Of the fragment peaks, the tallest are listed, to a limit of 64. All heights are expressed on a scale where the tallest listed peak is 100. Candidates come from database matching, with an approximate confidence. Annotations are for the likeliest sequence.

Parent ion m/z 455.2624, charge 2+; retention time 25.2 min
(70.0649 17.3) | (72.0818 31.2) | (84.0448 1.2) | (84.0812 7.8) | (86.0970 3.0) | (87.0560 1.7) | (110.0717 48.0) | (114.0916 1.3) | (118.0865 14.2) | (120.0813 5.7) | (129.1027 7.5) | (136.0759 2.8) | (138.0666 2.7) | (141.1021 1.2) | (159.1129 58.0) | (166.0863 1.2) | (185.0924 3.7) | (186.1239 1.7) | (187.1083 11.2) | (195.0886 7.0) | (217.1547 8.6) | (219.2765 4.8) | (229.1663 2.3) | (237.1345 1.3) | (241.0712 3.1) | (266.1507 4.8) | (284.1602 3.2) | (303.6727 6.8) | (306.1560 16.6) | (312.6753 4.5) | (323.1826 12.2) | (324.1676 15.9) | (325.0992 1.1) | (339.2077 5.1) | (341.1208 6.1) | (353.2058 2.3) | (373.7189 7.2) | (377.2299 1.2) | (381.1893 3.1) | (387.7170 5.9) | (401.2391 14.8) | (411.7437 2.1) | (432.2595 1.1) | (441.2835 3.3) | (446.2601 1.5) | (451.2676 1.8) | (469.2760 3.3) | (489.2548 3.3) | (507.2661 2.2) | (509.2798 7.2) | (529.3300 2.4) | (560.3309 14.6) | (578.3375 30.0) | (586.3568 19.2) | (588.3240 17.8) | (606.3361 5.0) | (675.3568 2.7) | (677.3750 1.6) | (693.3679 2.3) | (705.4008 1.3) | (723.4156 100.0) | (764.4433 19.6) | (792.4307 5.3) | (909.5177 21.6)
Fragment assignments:
mz,ion
723.4156,y7
159.1129,a2
110.0717,imm(H)
72.0818,imm(V)
578.3375,a6
909.5177,precursor
764.4433,a8
586.3568,y6
588.3240,b6-H2O
70.0649,imm(P)
306.1560,b3-H2O
324.1676,b3
401.2391,y4
118.0865,y1
323.1826,int. HGK
187.1083,b2
217.1547,y2
84.0812,imm(K-NH3)
509.2798,b5
195.0886,int. HG
303.6727,b6++
387.7170,b8-H2O++
792.4307,b8
606.3361,b6
266.1507,int. PSV-H2O
185.0924,int. PS
284.1602,int. PSV
381.1893,b4
675.3568,b7-H2O
529.3300,y5
693.3679,b7
353.2058,y7-H2O++
411.7437,y8++
186.1239,int. GK
446.2601,precursor-H2O++
705.4008,y7-H2O
237.1345,int. VH
Likeliest peptide: SVHGKPSVV (prob. 99%)
Modifications: none
Elemental formula: C40H68N12O12
Error: +2.5 ppm
Bonds covered: 8 of 8
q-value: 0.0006
Protein match: Protein RER1 (RER1, O15258)
Measured neutral mass: 908.510 Da
Order not shown by the fragments: none

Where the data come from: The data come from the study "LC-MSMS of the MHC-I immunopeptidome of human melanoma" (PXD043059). Taxon: Homo sapiens. Experimental condition: extract: MHC class I immunoprecipitated peptides. Data were acquired on peptides that had not been treated with a protease. Measured on orbitrap.